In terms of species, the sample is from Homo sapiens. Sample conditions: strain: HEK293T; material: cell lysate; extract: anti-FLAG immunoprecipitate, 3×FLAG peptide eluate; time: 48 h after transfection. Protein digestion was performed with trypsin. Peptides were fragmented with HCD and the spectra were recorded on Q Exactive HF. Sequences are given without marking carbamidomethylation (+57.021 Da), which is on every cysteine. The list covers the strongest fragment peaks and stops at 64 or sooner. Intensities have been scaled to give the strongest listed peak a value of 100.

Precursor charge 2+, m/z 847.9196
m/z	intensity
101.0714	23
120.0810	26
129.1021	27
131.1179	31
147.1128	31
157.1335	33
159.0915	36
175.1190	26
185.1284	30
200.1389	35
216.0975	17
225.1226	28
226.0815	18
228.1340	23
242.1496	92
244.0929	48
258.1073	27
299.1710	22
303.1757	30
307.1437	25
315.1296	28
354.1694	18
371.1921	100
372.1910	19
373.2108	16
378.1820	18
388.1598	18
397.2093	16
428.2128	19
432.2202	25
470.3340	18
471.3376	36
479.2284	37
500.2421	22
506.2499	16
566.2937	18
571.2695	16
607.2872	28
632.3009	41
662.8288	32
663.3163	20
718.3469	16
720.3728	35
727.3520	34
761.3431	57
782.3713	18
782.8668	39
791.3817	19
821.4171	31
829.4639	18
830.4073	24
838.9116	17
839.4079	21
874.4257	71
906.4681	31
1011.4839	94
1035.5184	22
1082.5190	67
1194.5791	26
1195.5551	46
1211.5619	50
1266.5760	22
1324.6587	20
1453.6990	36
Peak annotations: y1+ = 175.12 | y3+ = 303.18 | y4+ = 432.22 | y6+ = 632.30 | y7+ = 761.34 | y8+ = 874.43 | y9+ = 1011.48 | y9++ = 506.25 | y10+ = 1082.52 | y11+ = 1211.56 | y12+ = 1324.66 | y12++ = 662.83 | y13+ = 1453.70 | y13++ = 727.35 | y14++ = 791.38 | b2+ = 242.15 | b3+ = 371.19 | b7+ = 821.42 | y13-H2O++ = 718.35 | y14-H2O++ = 782.37 | y14-NH3++ = 782.87 | b2-NH3+ = 225.12 | b3-NH3+ = 354.17 | precursor-H2O++ = 838.91 | precursor-NH3++ = 839.41 | internal QE = 258.11 | immonium Q = 101.07
Candidate peptides:
1. IQELEAHLEAEEGAR (very high)
Monoisotopic mass: 1693.8271 Da
Mass error: -1.5 ppm
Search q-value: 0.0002
Protein: Myosin-14 (MYH14, Q7Z406)
Taxon: Homo sapiens
Specificity: one end was not made by the enzyme
Residues the ladder does not order: A10-E11, G13-A14